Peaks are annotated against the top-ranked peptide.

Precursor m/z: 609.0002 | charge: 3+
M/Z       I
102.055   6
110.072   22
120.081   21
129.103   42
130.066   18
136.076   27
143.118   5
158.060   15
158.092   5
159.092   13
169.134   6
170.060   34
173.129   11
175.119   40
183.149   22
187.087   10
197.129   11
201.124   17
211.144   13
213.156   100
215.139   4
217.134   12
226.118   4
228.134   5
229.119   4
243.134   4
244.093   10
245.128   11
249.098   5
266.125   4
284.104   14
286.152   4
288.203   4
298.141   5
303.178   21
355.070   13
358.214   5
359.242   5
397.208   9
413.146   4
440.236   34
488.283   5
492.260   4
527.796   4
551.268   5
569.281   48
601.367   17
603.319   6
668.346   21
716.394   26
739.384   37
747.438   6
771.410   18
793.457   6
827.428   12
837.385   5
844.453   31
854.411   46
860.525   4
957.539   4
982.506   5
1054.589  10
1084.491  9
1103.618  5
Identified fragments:
immonium E: 102.055
y1-NH3: 158.092
a2: 173.129
y1: 175.119
b2: 201.124
y2: 288.203
y3: 359.242
y4: 488.283
y9++: 527.796
y5: 601.367
b6: 603.319
y6: 716.394
b8: 771.410
y7-NH3: 827.428
y7: 844.453
y8: 957.539
y9: 1054.589
Peptide candidates: {"LSGVM[Oxidation]VPAPIQDLEALR": "firm"}
Modifications: oxidation on M5 | Chemical formula: C80H137N21O25S | Matched intensity: 23% | Cleavages seen: 11 of 16 | Organism: Homo sapiens | Neutral mass: 1823.979 Da | Stretches of unproven order: L1-S2, G3-V6, P7-A8

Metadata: Conditions of this sample: material: SDS-PAGE gel band of immunoprecipitate; treatment: immunoprecipitation with monoclonal antibody; extract: antibody pull-down, in-gel digest. The digest was prepared with trypsin. Precursors were fragmented using HCD.